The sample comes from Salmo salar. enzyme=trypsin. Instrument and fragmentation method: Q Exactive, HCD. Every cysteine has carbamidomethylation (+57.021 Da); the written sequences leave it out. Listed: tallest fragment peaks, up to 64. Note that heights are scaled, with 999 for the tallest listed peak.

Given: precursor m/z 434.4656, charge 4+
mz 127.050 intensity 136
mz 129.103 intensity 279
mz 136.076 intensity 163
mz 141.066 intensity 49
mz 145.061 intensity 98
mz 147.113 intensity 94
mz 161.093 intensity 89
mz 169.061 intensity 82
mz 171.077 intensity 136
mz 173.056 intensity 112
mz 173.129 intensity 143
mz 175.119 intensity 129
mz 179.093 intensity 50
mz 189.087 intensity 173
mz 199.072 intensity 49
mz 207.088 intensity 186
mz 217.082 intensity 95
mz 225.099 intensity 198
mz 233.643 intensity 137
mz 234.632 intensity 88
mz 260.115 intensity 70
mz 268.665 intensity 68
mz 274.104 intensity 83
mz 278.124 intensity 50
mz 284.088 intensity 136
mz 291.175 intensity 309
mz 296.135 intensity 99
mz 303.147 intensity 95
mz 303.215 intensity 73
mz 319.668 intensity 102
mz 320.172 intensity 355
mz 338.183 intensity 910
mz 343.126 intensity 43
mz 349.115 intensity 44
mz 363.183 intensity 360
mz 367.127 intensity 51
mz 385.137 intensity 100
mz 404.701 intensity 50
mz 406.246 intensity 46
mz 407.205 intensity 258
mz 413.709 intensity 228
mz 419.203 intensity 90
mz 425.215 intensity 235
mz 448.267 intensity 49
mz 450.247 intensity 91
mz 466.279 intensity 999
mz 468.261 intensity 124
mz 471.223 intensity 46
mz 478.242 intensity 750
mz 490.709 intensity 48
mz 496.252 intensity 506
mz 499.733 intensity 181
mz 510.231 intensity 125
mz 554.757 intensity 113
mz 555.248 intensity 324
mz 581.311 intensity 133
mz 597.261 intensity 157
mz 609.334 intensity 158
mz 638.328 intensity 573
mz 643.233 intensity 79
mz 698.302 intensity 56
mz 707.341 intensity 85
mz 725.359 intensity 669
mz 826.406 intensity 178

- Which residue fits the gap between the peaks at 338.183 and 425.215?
  Between the peaks lies a gap of 87.032, matching serine (S), for which the residue mass is 87.032.

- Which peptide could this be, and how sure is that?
  SLHSAIQGDTSGDYRK
Reliability: high, 98%

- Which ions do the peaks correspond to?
  127.050 int(SG-18) | 129.103 y1-18 | 136.076 imm(Y) | 145.061 int(SG) | 147.113 y1 | 161.093 int(TS-28) | 171.077 int(TS-18) | 173.056 int(GD) | 173.129 a2 | 189.087 int(TS) | 199.072 int(DT-18) | 207.088 int(HS-18) | 217.082 int(DT) | 225.099 int(HS) | 233.643 y3^2+ | 274.104 int(GDT) | 278.124 int(HSA-18) | 296.135 int(HSA) | 303.215 y2 | 319.668 y5^2+ | 320.172 b3-18 | 338.183 b3 | 363.183 y6^2+ | 404.701 y7-18^2+ | 407.205 b4-18 | 413.709 y7^2+ | 425.215 b4 | 448.267 y3-18 | 466.279 y3 | 468.261 a5 | 471.223 y8^2+ | 478.242 b5-18 | 496.252 b5 | 499.733 y9^2+ | 554.757 y10-18^2+ | 555.248 y10-17^2+ | 581.311 y4 | 609.334 b6 | 638.328 y5 | 707.341 y6-18 | 725.359 y6 | 826.406 y7

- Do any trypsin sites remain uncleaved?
  1, on the C-terminal side of R15.

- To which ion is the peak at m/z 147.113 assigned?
  The ion y1 gives the peak at m/z 147.113; it corresponds to the last residue (K), charge 1+.